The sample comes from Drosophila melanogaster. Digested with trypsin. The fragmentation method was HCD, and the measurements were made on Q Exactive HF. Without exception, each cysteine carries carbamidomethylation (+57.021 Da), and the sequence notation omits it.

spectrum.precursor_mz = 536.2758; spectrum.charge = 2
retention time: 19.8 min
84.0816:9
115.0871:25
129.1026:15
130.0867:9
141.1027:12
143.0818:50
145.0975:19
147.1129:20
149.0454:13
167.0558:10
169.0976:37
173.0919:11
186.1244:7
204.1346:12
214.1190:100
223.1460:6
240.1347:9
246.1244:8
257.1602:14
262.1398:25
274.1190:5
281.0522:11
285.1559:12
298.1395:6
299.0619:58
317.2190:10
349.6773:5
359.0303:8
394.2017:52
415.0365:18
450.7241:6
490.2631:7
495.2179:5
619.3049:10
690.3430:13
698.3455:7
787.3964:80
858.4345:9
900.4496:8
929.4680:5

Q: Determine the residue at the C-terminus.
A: K = lysine.

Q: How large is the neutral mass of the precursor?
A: 1070.537 Da; that is (m/z − 1.00728) times 2.

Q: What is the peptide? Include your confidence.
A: AAAAPAENTAGK - 0.99

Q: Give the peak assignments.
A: 84.0816 = imm K-17, 115.0871 = a2, 129.1026 = y1-18, 130.0867 = y1-17, 141.1027 = int(AP-28), 143.0818 = b2, 145.0975 = int(TA-28), 147.1129 = y1, 169.0976 = int(AP), 173.0919 = int(TA), 186.1244 = a3, 204.1346 = y2, 214.1190 = b3, 240.1347 = int(AAP), 257.1602 = y3-18, 285.1559 = b4, 298.1395 = int(PAE), 394.2017 = y8(2+), 490.2631 = y5, 619.3049 = y6, 690.3430 = y7, 787.3964 = y8, 858.4345 = y9, 929.4680 = y10